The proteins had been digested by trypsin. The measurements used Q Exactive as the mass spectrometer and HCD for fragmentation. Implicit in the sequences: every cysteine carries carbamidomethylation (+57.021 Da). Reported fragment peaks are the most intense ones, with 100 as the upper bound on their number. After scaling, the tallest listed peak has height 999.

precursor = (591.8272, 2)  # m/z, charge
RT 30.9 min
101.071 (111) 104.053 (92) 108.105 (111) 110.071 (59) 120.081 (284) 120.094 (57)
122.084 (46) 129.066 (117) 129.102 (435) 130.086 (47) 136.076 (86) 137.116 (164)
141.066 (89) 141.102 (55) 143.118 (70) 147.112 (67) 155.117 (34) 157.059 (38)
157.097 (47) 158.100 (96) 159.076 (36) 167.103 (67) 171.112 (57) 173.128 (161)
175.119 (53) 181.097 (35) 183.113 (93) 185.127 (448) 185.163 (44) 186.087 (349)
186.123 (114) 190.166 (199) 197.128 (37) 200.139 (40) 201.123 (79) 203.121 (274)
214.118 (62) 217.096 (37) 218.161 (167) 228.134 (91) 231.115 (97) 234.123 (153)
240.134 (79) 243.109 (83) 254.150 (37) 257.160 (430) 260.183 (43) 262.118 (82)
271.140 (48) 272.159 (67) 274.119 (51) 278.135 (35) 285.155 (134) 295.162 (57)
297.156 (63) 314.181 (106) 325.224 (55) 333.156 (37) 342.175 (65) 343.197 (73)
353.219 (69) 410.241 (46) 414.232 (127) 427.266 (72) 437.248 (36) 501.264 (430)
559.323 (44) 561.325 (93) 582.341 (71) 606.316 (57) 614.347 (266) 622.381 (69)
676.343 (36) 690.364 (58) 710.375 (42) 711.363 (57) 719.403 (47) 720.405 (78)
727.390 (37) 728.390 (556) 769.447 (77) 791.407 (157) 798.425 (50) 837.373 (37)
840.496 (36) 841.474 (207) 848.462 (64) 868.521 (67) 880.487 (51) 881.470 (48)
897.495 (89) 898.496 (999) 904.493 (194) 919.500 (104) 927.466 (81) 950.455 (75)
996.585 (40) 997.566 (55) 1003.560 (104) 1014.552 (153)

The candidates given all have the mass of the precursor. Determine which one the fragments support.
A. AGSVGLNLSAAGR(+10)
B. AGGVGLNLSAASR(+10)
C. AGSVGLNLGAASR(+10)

The peptide is AGGVGLNLSAASR(+10) (B). A count of matched b and y ions gives 2 for A, 14 for B and 5 for C.

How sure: almost certain, 99%
Peak annotations: 101.071 is a(2), 129.066 is b(2), 185.127 is y(1), 186.087 is b(3), 214.118 is int(GGV), 254.150 is y(2)-H2O, 257.160 is a(4), 271.140 is int(GGVG), 272.159 is y(2), 285.155 is b(4), 314.181 is a(5), 342.175 is b(5), 343.197 is y(3), 414.232 is y(4), 437.248 is b(6)-H2O, 501.264 is y(5), 614.347 is y(6), 710.375 is y(7)-H2O, 711.363 is y(7)-NH3, 728.390 is y(7), 841.474 is y(8), 880.487 is y(9)-H2O, 881.470 is y(9)-NH3, 898.496 is y(9), 997.566 is y(10)